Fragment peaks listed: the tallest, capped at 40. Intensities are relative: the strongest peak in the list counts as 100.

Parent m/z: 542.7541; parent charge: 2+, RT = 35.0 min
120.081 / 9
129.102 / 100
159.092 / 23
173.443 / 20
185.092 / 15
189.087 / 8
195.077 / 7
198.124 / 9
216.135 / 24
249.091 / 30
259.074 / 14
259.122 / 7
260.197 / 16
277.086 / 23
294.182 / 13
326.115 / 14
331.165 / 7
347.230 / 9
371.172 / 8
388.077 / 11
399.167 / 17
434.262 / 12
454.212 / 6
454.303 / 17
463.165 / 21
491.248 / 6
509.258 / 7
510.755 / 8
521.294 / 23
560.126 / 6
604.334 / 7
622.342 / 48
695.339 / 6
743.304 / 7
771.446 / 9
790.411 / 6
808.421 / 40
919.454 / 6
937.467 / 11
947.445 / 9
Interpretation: M[Oxidation]EWTSSSKI [very high, 99%]
Modifications: oxidation on M1
Molecular formula: C46H73N11O17S
Theoretical neutral mass: 1083.4907 Da
Precursor error: +2.8 ppm
Bonds covered: 7 of 8
Organism: Homo sapiens
Neutral mass: 1083.494 Da
Residues whose order the peaks leave open: K8-I9
Identified fragments:
120.081 / 9 [n/a]
129.102 / 100 [n/a]
159.092 / 23 [W immonium]
173.443 / 20 [n/a]
185.092 / 15 [n/a]
189.087 / 8 [internal TS]
195.077 / 7 [n/a]
198.124 / 9 [internal SK-18]
216.135 / 24 [internal SK]
249.091 / 30 [a2]
259.074 / 14 [b2-18]
259.122 / 7 [n/a]
260.197 / 16 [y2]
277.086 / 23 [b2]
294.182 / 13 [n/a]
326.115 / 14 [n/a]
331.165 / 7 [n/a]
347.230 / 9 [y3]
371.172 / 8 [n/a]
388.077 / 11 [n/a]
399.167 / 17 [b3-64]
434.262 / 12 [y4]
454.212 / 6 [n/a]
454.303 / 17 [n/a]
463.165 / 21 [b3]
491.248 / 6 [n/a]
509.258 / 7 [n/a]
510.755 / 8 [prec-64^2]
521.294 / 23 [y5]
560.126 / 6 [n/a]
604.334 / 7 [y6-18]
622.342 / 48 [y6]
695.339 / 6 [n/a]
743.304 / 7 [n/a]
771.446 / 9 [n/a]
790.411 / 6 [y7-18]
808.421 / 40 [y7]
919.454 / 6 [y8-18]
937.467 / 11 [y8]
947.445 / 9 [n/a]

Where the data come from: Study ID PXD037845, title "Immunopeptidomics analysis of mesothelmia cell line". Organism of origin: Homo sapiens. Protease: none. Instrument of acquisition: Orbitrap Fusion.